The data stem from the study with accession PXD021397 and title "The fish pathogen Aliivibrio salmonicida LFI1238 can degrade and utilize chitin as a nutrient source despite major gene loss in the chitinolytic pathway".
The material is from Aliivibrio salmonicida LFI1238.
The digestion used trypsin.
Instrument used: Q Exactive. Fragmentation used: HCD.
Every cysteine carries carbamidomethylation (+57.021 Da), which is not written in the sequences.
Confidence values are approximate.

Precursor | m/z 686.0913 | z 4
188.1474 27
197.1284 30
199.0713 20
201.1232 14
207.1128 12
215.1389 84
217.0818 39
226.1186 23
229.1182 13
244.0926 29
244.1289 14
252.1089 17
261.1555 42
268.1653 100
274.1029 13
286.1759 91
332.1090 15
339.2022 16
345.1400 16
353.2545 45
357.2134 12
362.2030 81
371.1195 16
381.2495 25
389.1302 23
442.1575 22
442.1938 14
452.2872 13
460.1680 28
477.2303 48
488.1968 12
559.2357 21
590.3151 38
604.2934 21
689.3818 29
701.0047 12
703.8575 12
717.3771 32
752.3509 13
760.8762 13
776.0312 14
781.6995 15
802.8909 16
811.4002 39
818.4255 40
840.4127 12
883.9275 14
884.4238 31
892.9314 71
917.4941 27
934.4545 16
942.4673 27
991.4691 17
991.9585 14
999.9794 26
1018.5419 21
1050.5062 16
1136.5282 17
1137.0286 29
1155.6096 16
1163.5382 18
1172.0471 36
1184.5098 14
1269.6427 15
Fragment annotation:
ion	m/z
y2	261.1555
y3	362.2030
y4	477.2303
y5	590.3151
y6	689.3818
y7	818.4255
y8	917.4941
y9	1018.5419
y10	1155.6096
y11	1269.6427
y12(2+)	703.8575
y13(2+)	760.8762
y14(2+)	811.4002
y15(2+)	892.9314
y16(2+)	942.4673
y17(2+)	999.9794
y18(2+)	1050.5062
y20(2+)	1136.5282
y21(2+)	1172.0471
y21(3+)	781.6995
b3	286.1759
y2-17	244.1289
y14-17(2+)	802.8909
y15-18(2+)	883.9275
y15-17(2+)	884.4238
y17-17(2+)	991.4691
y21-17(2+)	1163.5382
b3-18	268.1653
b4-18	381.2495
b5-18	452.2872
b9-18	840.4127
internal-LT-18	197.1284
internal-DT-18	199.0713
internal-TV	201.1232
internal-LT	215.1389
internal-DT	217.0818
internal-VE	229.1182
internal-AGD	244.0926
internal-NH	252.1089
internal-GDT	274.1029
internal-DTD	332.1090
internal-AGDT	345.1400
internal-GDTD	389.1302
y20(2+) 13C	1137.0286
Proposed peptide: ALTIAGDTDVYTNHNHTVEVLDTNK
Certainty: secure, 99%
Modified residues: none
Chemical formula: C117H185N33O43
Theoretical neutral mass: 2740.3304 Da
Share of listed intensity explained: 77%
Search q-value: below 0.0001
Source protein: ATP-dependent protease subunit HslV (hslV, B6EMM0)
Protein positions: 152-176
Species: Aliivibrio salmonicida
Observed mass: 2740.336 Da